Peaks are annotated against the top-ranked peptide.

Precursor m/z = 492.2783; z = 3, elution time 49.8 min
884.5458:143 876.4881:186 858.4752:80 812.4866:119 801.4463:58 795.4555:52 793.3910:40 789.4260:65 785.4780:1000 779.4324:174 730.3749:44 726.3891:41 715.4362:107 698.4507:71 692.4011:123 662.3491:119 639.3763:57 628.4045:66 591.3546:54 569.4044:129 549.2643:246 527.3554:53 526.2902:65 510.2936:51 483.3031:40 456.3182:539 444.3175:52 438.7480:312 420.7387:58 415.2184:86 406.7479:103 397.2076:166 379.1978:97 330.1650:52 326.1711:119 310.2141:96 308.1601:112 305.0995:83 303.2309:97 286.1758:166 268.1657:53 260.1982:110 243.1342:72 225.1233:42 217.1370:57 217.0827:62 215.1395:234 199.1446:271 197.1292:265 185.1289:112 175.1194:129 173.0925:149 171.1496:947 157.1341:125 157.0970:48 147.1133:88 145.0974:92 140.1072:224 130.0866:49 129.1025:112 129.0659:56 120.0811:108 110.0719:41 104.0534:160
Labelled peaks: y7 2+ (438.7480), a2 (215.1395), y7 (876.4881), y6 (779.4324), internal-ITA (286.1758), b4-H2O (397.2076), Imm-M (104.0534), y5 (692.4011), b3-H2O (326.1711), y7-CH4SO (812.4866), y1-H2O (129.1025), y2 (260.1982), y6-CH4SO (715.4362), y7-CH4SO 2+ (406.7479), y1 (147.1133), b4 (415.2184), y7-H2O (858.4752), b2 (243.1342), y5-CH4SO (628.4045), y4 (591.3546), y4-CH4SO (527.3554), internal-ITA-H2O (268.1657), y3 (444.3175), b5-H2O (510.2936), y1-NH3 (130.0866), b2-H2O (225.1233)
Plausible peptides:
1) EITALAPSTM(ox)K(prop)IK, probability 0.90
Formula: C65H115N15O21S
Error: +1.2 ppm
Matched intensity: 33%
Bonds covered: 9 of 12
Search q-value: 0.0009
Neutral mass: 1473.813 Da

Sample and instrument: Material from Homo sapiens was analysed. Sample conditions: strain: U2OS; material: cells (histone gel bands from total extract). Enzyme used for proteolysis: trypsin. Acquired on Q Exactive HF with HCD.